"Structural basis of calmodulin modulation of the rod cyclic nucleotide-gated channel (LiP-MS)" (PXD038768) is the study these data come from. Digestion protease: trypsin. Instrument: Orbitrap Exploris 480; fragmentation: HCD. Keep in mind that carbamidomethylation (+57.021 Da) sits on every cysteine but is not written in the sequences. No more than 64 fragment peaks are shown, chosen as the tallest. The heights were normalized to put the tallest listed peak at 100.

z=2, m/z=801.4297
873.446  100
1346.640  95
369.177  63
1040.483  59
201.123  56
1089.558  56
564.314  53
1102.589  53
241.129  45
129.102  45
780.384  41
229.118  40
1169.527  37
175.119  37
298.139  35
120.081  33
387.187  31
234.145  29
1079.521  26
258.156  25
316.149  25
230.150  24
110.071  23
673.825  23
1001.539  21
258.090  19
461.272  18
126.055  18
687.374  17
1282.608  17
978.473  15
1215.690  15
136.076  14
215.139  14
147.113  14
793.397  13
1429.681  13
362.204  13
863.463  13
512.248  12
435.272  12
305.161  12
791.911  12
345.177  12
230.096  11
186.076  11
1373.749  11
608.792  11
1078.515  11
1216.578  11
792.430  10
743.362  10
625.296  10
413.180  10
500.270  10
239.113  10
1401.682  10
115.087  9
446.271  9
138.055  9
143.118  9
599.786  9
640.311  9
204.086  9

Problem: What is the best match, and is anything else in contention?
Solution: DLSAITKPWEVQSK
Assignment confidence: 0.99

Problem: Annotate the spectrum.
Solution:
129.102	y1-H2O
147.113	y1
201.123	a2
229.118	b2
234.145	y2
298.139	b3-H2O
316.149	b3
345.177	y3-NH3
362.204	y3
369.177	b4-H2O
387.187	b4
413.180	internal-PWE
461.272	y4
500.270	b5
512.248	internal-PWEV
640.311	internal-PWEVQ
687.374	y12²⁺
792.430	precursor-H2O²⁺
873.446	y7
1001.539	y8
1102.589	y9
1373.749	y12

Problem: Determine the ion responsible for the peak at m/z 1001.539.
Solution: m/z 1001.539 corresponds to y8, i.e. the last 8 residues (KPWEVQSK), charge 1+.

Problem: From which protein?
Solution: Rod cGMP-specific 3',5'-cyclic phosphodiesterase subunit alpha (PDE6A, P11541), residues 720 to 733 (shared; other genes: 1).

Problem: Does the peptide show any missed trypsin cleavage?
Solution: None were missed.